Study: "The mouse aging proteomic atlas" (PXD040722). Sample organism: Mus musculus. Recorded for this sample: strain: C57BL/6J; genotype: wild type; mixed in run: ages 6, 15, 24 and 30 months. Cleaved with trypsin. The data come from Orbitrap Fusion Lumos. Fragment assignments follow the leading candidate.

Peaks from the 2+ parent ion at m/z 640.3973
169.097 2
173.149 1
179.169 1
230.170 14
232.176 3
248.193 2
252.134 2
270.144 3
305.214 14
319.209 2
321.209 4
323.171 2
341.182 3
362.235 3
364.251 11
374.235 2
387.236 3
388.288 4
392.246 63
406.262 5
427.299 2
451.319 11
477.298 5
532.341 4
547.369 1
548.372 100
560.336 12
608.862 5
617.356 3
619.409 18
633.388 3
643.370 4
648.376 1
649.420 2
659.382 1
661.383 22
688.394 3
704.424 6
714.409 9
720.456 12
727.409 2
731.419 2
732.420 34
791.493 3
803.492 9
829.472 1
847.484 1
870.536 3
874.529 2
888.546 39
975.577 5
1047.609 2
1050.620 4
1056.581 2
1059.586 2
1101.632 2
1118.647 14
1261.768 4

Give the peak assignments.
451.319: y1, 548.372: y2, 619.409: y3, 720.456: y4, 791.493: y5, 888.546: y6, 392.246: b1, 560.336: b3, 661.383: b4, 732.420: b5, 829.472: b6, 870.536: y6-H2O, 643.370: b4-H2O, 714.409: b5-H2O, 364.251: a1, 532.341: a3, 633.388: a4, 704.424: a5, 169.097: internal PA, 252.134: internal PAT-H2O, 270.144: internal PAT, 341.182: internal PATA, 305.214: intact tag

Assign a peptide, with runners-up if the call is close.
* [TMTpro]-SPATAPK[TMTpro] - 0.90